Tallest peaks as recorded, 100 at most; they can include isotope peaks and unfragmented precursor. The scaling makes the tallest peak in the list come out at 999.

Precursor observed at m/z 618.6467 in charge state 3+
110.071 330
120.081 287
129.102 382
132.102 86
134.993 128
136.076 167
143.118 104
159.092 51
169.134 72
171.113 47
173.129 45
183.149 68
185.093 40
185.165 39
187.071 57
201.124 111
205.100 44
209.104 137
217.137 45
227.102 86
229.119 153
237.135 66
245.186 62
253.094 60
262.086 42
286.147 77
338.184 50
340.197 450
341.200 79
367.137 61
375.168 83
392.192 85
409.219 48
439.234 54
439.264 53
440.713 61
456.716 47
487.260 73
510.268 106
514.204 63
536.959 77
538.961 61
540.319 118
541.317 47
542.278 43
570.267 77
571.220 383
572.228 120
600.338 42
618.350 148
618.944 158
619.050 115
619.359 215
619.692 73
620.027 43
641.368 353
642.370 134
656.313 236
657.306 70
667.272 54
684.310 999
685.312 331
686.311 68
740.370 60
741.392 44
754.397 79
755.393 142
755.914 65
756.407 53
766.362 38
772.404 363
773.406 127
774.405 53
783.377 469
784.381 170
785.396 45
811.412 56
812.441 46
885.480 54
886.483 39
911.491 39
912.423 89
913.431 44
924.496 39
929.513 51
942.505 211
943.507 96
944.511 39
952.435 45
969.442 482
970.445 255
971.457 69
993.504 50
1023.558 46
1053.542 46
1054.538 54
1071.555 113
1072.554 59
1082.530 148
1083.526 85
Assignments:
| m/z | ion |
|---|---|
| 132.102 | y1 +I |
| 340.197 | y3 +HA |
| 439.264 | y4 +V |
| 540.319 | y5 +T |
| 641.368 | y6 +T |
| 772.404 | y7 +M |
| 885.480 | y8 +L |
| 942.505 | y9 +G |
| 1071.555 | y10 +E |
| 253.094 | b2 +HD |
| 367.137 | b3 +N |
| 514.204 | b4 +F |
| 571.220 | b5 +G |
| 684.310 | b6 +I |
| 783.377 | b7 +V |
| 392.192 | b7++ |
| 912.423 | b8 +E |
| 456.716 | b8++ |
| 969.442 | b9 +G |
| 1082.530 | b10 +L |
| 754.397 | y7-H2O |
| 924.496 | y9-H2O |
| 1053.542 | y10-H2O |
| 667.272 | b6-NH3 |
| 766.362 | b7-NH3 |
| 952.435 | b9-NH3 |
| 656.313 | a6 |
| 1054.538 | a10 |
| 143.118 | int. GI-CO |
| 171.113 | int. GI |
| 173.129 | int. TV-CO |
| 187.071 | int. EG |
| 201.124 | int. TV |
| 205.100 | int. FG |
| 209.104 | int. HA |
| 229.119 | int. VE |
| 237.135 | int. VH |
| 338.184 | int. TVH |
| 409.219 | int. TVHA |
| 439.234 | int. TTVH |
| 110.071 | Imm-H |
| 120.081 | Imm-F |
| 341.200 | y3 isotope |
| 572.228 | b5 isotope |
| 642.370 | y6 isotope |
| 685.312 | b6 isotope |
| 686.311 | b6 2nd isotope |
| 773.406 | y7 isotope |
| 774.405 | y7 2nd isotope |
| 784.381 | b7 isotope |
| 886.483 | y8 isotope |
| 913.431 | b8 isotope |
| 943.507 | y9 isotope |
| 944.511 | y9 2nd isotope |
| 970.445 | b9 isotope |
| 1072.554 | y10 isotope |
| 1083.526 | b10 isotope |
Top candidate: HDNFGIVEGLMTTVHAI
Conf.: 0.99
Error: +2.2 ppm | Backbone bonds with an ion: 14 of 16 | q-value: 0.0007 | Species: Homo sapiens | Residues whose order the peaks leave open: H1-D2, H15-A16

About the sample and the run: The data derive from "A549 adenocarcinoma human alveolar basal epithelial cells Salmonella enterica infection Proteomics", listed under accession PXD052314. The study covers Escherichia coli and Homo sapiens. The sample: strain: A549; material: cells. Data were acquired on peptides that had not been treated with a protease. The peptide ions were fragmented by HCD; the mass spectrometer was Orbitrap Exploris 480.